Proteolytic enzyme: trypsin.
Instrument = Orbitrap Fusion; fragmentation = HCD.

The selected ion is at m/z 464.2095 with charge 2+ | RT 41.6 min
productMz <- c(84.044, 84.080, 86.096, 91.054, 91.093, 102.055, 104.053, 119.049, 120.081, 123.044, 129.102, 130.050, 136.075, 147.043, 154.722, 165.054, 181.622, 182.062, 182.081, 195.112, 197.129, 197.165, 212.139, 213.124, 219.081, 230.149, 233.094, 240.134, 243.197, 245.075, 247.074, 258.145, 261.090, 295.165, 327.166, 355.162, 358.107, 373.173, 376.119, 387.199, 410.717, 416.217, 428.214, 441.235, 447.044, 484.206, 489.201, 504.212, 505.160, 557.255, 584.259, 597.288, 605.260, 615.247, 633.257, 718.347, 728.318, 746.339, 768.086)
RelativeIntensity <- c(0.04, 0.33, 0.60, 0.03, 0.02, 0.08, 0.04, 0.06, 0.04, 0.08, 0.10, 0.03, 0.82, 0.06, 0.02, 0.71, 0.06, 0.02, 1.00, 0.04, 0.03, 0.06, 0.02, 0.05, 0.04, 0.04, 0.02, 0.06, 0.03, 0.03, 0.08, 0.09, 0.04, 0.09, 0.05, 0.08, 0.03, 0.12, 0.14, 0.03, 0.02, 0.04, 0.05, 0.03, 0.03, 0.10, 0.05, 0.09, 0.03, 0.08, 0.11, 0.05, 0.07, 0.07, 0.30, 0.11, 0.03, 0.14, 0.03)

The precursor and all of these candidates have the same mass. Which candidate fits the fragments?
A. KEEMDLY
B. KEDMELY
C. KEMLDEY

Answer: B

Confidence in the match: 0.95
Peak assignments: y1 (182.081), y2 (295.165), b2 (258.145), b3 (373.173), b4 (504.212), b5 (633.257), b6 (746.339), b2-H2O (240.134), b3-H2O (355.162), b5-H2O (615.247), a2 (230.149), a5 (605.260), a6 (718.347), int. DM-CO (219.081), int. ME-CO (233.094), int. ED (245.075), int. DM (247.074), int. ME (261.090), int. EDM-H2O (358.107), int. EDM (376.119), int. DMEL (489.201), int. EDME (505.160), Imm-E-H2O (84.044), Imm-K-NH3 (84.080), Imm-L/I (86.096), Imm-E (102.055), Imm-M (104.053), Imm-Y (136.075)